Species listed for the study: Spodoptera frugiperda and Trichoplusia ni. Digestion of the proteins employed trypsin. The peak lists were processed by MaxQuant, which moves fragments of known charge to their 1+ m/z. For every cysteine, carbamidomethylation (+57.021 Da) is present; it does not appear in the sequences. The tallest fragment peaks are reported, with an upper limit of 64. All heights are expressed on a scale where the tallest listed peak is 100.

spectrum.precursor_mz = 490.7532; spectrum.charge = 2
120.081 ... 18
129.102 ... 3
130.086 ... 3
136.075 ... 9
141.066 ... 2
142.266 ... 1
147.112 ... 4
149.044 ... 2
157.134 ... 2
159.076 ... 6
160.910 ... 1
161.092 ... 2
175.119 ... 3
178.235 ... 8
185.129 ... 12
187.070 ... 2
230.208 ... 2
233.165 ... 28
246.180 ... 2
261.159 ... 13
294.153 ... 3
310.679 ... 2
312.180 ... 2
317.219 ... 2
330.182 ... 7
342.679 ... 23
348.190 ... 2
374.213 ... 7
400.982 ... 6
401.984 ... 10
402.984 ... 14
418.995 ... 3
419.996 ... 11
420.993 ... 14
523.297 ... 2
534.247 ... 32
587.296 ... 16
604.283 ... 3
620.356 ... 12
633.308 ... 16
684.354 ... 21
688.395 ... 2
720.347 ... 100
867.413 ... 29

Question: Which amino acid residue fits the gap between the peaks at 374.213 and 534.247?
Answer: The interval measures 160.034 and matches cysteine (C) with carbamidomethylation, residue mass 160.031.

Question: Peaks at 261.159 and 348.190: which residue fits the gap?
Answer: They sit 87.031 apart, and that matches serine (S) (residue mass 87.032).

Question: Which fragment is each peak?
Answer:
m/z 175.119: y1
m/z 374.213: y4
m/z 534.247: y5
m/z 633.308: y6
m/z 720.347: y7
m/z 867.413: y8
m/z 261.159: b2
m/z 348.190: b3
m/z 330.182: b3-H2O
m/z 233.165: a2
m/z 120.081: imm(F)

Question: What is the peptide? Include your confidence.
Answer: IFSVCAAGR
Estimated probability: 0.99